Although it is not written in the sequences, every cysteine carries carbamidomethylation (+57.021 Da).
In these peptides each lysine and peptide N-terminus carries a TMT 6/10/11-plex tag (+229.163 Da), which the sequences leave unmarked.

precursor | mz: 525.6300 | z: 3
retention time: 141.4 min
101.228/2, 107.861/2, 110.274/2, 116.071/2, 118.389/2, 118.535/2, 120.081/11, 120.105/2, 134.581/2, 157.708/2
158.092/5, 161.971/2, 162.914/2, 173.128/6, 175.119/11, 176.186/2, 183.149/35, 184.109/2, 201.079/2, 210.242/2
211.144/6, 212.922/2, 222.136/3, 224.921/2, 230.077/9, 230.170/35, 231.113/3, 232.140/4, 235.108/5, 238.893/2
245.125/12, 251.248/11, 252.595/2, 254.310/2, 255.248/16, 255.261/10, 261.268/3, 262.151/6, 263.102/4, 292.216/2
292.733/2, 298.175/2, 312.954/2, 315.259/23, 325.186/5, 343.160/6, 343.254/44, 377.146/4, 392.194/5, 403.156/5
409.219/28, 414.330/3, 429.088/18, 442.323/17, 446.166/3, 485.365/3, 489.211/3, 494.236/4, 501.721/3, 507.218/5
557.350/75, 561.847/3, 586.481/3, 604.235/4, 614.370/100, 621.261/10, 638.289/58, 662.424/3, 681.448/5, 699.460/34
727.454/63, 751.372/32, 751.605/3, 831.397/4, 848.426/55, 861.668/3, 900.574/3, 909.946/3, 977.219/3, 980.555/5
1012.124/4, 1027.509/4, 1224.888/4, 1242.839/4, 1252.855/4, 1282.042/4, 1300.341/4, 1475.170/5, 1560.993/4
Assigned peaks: 120.081 = F immonium, 158.092 = y1-NH3, 175.119 = y1, 183.149 = int. LP-CO, 211.144 = int. LP, 230.077 = int. ND, 230.170 = whole tag, 235.108 = int. FS, 245.125 = y2-NH3, 262.151 = y2, 263.102 = int. DF, 315.259 = a1, 325.186 = int. PIN, 343.160 = int. IND, 343.254 = b1, 377.146 = int. NDF, 392.194 = y3-NH3, 409.219 = y3, 414.330 = a2, 442.323 = b2, 507.218 = y4-NH3, 557.350 = b3, 614.370 = b4, 621.261 = y5-NH3, 638.289 = y5, 699.460 = a5, 727.454 = b5, 751.372 = y6, 831.397 = y7-NH3, 848.426 = y7
Proposed sequence: IVDGLPINDFSR - 0.99
Mods: only the fixed ones
Chemical formula: C68[13C]4H116N17[15N]O21
Error: +0.9 ppm
Matched intensity: 76%
Bonds covered: 10 of 11
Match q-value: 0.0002

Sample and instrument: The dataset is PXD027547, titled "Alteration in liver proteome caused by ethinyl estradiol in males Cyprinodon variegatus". Origin (species): Cyprinodon variegatus. Digestion protease: trypsin. Note that the instrument was LTQ Orbitrap Elite.